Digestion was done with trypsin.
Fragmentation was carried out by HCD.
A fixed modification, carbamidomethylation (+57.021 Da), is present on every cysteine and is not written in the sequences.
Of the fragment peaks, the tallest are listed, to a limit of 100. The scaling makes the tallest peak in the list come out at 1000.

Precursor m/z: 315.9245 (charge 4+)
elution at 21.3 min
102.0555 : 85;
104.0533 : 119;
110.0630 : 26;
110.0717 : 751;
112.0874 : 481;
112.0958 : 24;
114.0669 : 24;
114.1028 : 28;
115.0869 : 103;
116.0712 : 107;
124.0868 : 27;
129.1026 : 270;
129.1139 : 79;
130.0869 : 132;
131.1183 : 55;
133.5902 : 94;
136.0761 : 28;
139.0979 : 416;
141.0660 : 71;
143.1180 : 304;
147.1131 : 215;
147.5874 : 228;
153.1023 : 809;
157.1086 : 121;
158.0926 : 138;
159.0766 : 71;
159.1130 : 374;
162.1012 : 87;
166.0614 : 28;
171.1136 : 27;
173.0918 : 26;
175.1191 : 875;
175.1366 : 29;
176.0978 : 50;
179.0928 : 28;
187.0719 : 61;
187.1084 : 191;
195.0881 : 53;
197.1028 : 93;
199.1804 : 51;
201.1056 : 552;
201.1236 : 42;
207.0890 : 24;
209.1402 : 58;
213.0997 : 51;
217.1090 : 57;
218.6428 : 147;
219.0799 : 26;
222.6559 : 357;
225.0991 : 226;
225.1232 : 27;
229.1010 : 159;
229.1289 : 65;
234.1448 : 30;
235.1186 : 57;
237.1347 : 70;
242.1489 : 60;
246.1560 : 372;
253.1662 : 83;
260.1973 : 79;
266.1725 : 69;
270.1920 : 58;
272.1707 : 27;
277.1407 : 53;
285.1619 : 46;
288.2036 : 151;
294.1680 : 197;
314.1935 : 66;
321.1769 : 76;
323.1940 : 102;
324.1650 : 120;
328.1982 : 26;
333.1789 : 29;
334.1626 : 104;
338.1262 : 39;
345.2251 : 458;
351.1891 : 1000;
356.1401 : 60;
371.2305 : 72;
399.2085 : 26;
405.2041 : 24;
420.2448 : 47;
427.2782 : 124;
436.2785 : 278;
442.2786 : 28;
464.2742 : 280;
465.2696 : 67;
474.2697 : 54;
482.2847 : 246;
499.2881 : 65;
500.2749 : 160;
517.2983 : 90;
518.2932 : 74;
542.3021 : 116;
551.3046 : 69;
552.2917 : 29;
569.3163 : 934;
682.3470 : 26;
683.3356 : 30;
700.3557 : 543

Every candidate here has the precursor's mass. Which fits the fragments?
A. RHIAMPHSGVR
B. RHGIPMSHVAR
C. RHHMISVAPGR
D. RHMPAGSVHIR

RHGIPMSHVAR, listed as B. Matching the b and y ions to the spectrum gives 3 for A, 13 for B, 3 for C and 4 for D.

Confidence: confident, 99%
Interpreted peaks: [(351.1891, "b3"), (569.3163, "y5"), (175.1191, "y1"), (110.0717, "H immonium"), (201.1056, "int. PM-CO"), (700.3557, "y6"), (112.0874, "R-NH3 immonium"), (345.2251, "y3"), (246.1560, "y2"), (143.1180, "int. GI-CO"), (464.2742, "b4"), (436.2785, "a4"), (482.2847, "y4"), (147.5874, "b2^2"), (225.0991, "int. SH"), (294.1680, "b2"), (229.1010, "int. PM"), (158.0926, "y1-NH3"), (157.1086, "y1-H2O"), (324.1650, "int. SHV"), (104.0533, "M immonium"), (334.1626, "b3-NH3"), (323.1940, "a3"), (197.1028, "int. SH-CO"), (129.1139, "a1"), (237.1347, "int. HV"), (266.1725, "a2"), (551.3046, "y5-H2O"), (229.1289, "y2-NH3"), (356.1401, "int. MSH"), (209.1402, "int. HV-CO"), (195.0881, "int. HG"), (277.1407, "b2-NH3"), (176.0978, "b3^2"), (285.1619, "y5^2"), (338.1262, "int. MSH-H2O"), (683.3356, "y6-NH3"), (552.2917, "y5-NH3"), (333.1789, "b3-H2O"), (171.1136, "int. GI"), (219.0799, "int. MS"), (399.2085, "y7^2"), (682.3470, "y6-H2O"), (328.1982, "y3-NH3"), (207.0890, "int. SH-H2O")]